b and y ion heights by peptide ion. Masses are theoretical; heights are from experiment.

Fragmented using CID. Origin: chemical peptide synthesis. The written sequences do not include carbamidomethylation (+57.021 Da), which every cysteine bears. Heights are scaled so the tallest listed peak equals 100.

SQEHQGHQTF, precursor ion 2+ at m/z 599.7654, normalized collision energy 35
216.10 (5) [b2] 267.13 (12) [y2] 305.63 (3) [b5²⁺] 345.14 (5) [b3] 359.17 (3) [y6²⁺]
395.19 (7) [y3] 402.67 (7) [b7²⁺] 427.70 (3) [y7²⁺] 466.70 (84) [b8²⁺] 482.20 (20) [b4]
492.22 (9) [y8²⁺] 517.23 (100) [b9²⁺] 532.25 (7) [y4] 556.25 (7) [y9²⁺] 589.27 (9) [y5]
610.26 (9) [b5] 667.28 (5) [b6] 717.33 (11) [y6] 804.34 (45) [b7] 854.39 (21) [y7]
932.40 (28) [b8] 983.43 (11) [y8]

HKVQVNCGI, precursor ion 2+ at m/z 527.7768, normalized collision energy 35
189.12 (5) [y2] 266.16 (13) [b2] 349.15 (30) [y3] 353.70 (7) [b6²⁺] 365.23 (18) [b3]
433.72 (19) [b7²⁺] 459.25 (1) [y8²⁺] 462.23 (100) [b8²⁺] 463.20 (44) [y4] 493.29 (19) [b4]
562.27 (13) [y5] 592.36 (40) [b5] 690.32 (10) [y6] 706.40 (33) [b6] 789.39 (16) [y7]
866.43 (4) [b7] 917.49 (9) [y8] 923.45 (2) [b8]

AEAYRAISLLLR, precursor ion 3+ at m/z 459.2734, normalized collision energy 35
175.12 (1) [y1] 201.09 (10) [b2] 272.12 (1) [b3] 288.20 (4) [y2] 301.21 (3) [y5²⁺]
388.21 (12) [b7²⁺] 393.27 (2) [y7²⁺] 401.29 (5) [y3] 431.72 (6) [b8²⁺] 471.32 (2) [y8²⁺]
488.27 (2) [b9²⁺] 514.37 (4) [y4] 544.81 (3) [b10²⁺] 552.85 (9) [y9²⁺] 588.37 (100) [y10²⁺]
601.40 (18) [y5] 652.89 (3) [y11²⁺] 662.33 (2) [b6] 775.41 (1) [b7]